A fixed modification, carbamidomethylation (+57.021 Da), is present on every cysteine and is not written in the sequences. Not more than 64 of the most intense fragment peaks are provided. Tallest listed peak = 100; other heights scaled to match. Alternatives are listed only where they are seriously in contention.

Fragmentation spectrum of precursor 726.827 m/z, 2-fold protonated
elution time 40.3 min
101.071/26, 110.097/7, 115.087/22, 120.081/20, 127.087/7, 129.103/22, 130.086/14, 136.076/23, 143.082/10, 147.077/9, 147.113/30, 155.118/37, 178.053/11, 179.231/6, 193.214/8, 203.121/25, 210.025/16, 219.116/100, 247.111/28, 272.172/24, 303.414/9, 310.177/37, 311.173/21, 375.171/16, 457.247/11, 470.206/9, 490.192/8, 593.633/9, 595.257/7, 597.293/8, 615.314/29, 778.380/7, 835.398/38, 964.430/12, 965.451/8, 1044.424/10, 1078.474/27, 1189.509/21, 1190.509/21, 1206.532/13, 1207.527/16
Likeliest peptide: M[Oxidation]VQNEGYGTFYK, confident
Molecular formula: C65H93N15O21S; Calculated mass: 1451.6391 Da; Explained intensity: 70%; Bonds covered: 9 of 11; Order not fixed by the main ion series: M1-V2, G8-T9
Marked peaks: 101.07: immonium Q | 120.08: immonium F | 129.10: y1-H2O+ | 130.09: y1-NH3+ | 136.08: immonium Y | 147.11: y1+ | 219.12: a2+ | 247.11: b2+ | 310.18: y2+ | 311.17: b3-CH4SO+ | 375.17: b3+ | 457.25: y3+ | 595.26: y10-NH3++ | 597.29: y5-H2O+ | 615.31: y5+ | 778.38: y6+ | 835.40: y7+ | 964.43: y8+ | 1078.47: y9+ | 1189.51: y10-NH3+ | 1190.51: y10-NH3+ iso1 | 1206.53: y10+ | 1207.53: y10+ iso1

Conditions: Digest: trypsin. Acquisition: HCD on Q Exactive.